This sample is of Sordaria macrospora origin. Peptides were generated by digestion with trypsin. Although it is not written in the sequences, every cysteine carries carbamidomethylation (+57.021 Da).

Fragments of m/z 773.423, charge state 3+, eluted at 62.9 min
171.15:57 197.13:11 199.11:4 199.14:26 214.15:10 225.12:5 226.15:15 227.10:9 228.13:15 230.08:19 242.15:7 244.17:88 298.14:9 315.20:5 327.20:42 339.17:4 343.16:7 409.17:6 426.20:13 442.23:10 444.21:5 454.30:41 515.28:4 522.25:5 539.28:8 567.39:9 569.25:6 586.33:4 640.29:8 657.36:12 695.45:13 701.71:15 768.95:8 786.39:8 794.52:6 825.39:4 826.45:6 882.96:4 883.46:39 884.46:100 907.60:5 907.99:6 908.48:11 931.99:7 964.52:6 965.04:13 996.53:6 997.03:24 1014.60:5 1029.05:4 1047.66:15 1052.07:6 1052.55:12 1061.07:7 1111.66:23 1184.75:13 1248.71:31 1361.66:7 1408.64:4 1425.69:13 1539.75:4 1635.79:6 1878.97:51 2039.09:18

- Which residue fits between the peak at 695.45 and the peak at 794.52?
  Gap: 99.07 | Match: valine (V) | Residue mass: 99.07

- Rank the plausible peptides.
  VVQLNNDSTVHGM(+15.99)LVQLPLPK
Conf.: 99%

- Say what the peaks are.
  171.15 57 a_2
197.13 11 unknown
199.11 4 unknown
199.14 26 b_2
214.15 10 internal-QL-28
225.12 5 unknown
226.15 15 y_2-18
227.10 9 unknown
228.13 15 internal-VQ
230.08 19 unknown
242.15 7 internal-QL
244.17 88 y_2
298.14 9 unknown
315.20 5 unknown
327.20 42 b_3
339.17 4 unknown
343.16 7 unknown
409.17 6 unknown
426.20 13 unknown
442.23 10 unknown
444.21 5 unknown
454.30 41 y_4
515.28 4 unknown
522.25 5 unknown
539.28 8 unknown
567.39 9 y_5
569.25 6 unknown
586.33 4 unknown
640.29 8 unknown
657.36 12 unknown
695.45 13 y_6
701.71 15 unknown
768.95 8 unknown
786.39 8 unknown
794.52 6 y_7
825.39 4 unknown
826.45 6 unknown
882.96 4 y_16^2+
883.46 39 unknown
884.46 100 unknown
907.60 5 y_8
907.99 6 unknown
908.48 11 unknown
931.99 7 unknown
964.52 6 unknown
965.04 13 unknown
996.53 6 y_18^2+
997.03 24 unknown
1014.60 5 unknown
1029.05 4 b_19-18^2+
1047.66 15 unknown
1052.07 6 unknown
1052.55 12 unknown
1061.07 7 unknown
1111.66 23 y_10
1184.75 13 unknown
1248.71 31 y_11
1361.66 7 unknown
1408.64 4 unknown
1425.69 13 unknown
1539.75 4 unknown
1635.79 6 unknown
1878.97 51 y_17
2039.09 18 unknown
Likely also present: DNLTLWTSSDNGEPEAAAEAPK (3+, m/z 772.69): b_2 at 230.08 | y_3 at 315.20 | b_3 at 343.16 | b_4 at 444.21 | y_5 at 515.28 | y_7 at 657.36 | y_8 at 786.39 | y_9 at 883.46